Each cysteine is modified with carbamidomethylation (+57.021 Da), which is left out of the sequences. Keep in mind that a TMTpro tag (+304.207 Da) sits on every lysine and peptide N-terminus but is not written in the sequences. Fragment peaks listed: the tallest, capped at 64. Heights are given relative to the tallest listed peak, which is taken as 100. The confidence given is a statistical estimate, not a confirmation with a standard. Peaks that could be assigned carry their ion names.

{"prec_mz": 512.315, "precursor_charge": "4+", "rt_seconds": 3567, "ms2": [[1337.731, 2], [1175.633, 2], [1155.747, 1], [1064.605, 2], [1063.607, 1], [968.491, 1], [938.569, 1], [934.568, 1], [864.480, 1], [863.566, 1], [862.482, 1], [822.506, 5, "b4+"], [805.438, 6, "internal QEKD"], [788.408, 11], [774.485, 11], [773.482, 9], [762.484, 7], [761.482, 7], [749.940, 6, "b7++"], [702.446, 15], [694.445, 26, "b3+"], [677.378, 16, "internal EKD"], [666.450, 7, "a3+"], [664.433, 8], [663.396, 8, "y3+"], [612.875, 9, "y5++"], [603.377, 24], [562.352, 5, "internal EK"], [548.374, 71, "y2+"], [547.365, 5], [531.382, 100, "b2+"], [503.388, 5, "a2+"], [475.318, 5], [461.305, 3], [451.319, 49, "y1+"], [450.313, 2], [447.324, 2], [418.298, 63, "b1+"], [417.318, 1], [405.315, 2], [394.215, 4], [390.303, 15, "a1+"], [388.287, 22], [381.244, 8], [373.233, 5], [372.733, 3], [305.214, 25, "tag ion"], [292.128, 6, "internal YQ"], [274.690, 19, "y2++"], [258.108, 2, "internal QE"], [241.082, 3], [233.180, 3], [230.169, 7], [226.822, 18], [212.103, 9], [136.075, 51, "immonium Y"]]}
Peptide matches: {"ILYQEKDPK": "near certain"}
Intensity explained: 70%
Precursor neutral mass: 2045.231 Da
Order not shown by the fragments: E5-K6
Looks chimeric with: GIAGVAPNVK (3+, m/z 511.99): b2+ (475.318); b4+ (603.377); y3+ (664.433); b5+ (702.446); y4+ (761.482); b6+ (773.482)

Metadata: The peptides come from proteins digested with trypsin. Instrument for these spectra: Orbitrap Fusion Lumos.